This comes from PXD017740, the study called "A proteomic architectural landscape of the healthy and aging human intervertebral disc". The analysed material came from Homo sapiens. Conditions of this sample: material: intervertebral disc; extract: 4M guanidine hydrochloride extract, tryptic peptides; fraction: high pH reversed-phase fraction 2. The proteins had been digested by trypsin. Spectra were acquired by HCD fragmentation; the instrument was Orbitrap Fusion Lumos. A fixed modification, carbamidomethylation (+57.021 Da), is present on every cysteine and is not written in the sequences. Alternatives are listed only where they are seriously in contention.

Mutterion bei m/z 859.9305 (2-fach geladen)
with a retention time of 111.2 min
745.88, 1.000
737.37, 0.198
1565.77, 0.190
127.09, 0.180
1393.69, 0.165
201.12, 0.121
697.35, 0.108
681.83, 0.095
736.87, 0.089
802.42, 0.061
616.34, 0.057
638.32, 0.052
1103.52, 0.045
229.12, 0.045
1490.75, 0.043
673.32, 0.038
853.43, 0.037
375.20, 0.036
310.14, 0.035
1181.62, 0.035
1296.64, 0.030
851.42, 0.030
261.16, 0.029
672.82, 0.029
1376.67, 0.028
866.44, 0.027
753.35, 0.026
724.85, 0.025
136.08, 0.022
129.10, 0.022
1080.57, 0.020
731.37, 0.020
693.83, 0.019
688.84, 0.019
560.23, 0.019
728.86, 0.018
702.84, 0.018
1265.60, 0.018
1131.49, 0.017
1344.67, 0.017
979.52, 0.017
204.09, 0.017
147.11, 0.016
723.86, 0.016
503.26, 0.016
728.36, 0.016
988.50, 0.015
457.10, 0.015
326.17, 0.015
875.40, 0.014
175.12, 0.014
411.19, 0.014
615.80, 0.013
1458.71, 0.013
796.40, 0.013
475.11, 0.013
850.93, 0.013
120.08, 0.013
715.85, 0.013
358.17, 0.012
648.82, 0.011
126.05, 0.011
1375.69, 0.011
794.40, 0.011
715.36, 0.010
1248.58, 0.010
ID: unassigned